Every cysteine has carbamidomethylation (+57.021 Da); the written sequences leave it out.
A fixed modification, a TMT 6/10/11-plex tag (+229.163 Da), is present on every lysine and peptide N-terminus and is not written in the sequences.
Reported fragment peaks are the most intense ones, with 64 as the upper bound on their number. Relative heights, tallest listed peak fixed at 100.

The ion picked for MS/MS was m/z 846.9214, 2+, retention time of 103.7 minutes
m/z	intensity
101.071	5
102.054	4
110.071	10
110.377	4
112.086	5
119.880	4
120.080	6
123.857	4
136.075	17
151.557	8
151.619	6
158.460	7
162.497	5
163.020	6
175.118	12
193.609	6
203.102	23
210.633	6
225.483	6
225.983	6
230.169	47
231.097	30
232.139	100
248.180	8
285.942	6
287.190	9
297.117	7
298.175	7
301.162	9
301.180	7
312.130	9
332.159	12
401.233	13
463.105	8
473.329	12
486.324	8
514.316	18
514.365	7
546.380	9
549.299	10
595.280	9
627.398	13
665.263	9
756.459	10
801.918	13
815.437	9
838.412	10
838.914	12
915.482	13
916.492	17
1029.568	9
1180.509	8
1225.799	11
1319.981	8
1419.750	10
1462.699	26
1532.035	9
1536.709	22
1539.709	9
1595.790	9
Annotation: 232.14 (y2), 230.17 (tag ion), 514.32 (b3), 627.40 (b4), 401.23 (b2), 915.48 (b6), 175.12 (y1), 838.91 (prec-NH3 2+ iso1), 838.41 (prec-NH3 2+), 287.19 (b1), 665.26 (y6), 486.32 (a3), 101.07 (immonium Q), 112.09 (immonium R-NH3)
Leading candidate: GNLLQCICTGN[+0.9840]GR (99%)
Modified residues: deamidation on N11 | Formula: C65[13C]4H118N21[15N]O23S2 | Theoretical neutral mass: 1691.8286 Da | Precursor error: -0.2 ppm | Protein: Fibronectin (FN1, A0ABI7ZUC0) | Observed mass: 1691.828 Da | Order not fixed by the main ion series: Q5-C6, C8-N11

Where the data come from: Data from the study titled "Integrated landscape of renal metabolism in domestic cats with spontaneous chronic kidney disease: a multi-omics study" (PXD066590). Taxonomy: Felis catus. Experimental condition: material: kidney cortex. The digesting enzyme was trypsin. For these measurements the instrument was Orbitrap Fusion Lumos.